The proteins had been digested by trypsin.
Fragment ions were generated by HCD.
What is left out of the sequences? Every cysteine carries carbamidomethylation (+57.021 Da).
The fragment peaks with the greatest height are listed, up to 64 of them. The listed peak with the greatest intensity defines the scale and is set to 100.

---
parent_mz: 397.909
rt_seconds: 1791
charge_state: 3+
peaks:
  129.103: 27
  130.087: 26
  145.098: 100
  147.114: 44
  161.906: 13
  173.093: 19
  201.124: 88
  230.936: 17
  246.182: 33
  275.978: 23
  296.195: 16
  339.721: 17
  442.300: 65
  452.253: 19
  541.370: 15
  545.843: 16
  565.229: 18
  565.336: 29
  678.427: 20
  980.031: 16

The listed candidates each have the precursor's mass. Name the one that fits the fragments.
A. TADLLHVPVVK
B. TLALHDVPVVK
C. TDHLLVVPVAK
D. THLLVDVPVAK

A; TADLLHVPVVK.

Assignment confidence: 0.99
Peak identities: 129.103 y1-H2O | 130.087 y1-NH3 | 145.098 a2 | 147.114 y1 | 173.093 b2 | 246.182 y2 | 339.721 y6++ | 442.300 y4 | 541.370 y5 | 545.843 y10++ | 678.427 y6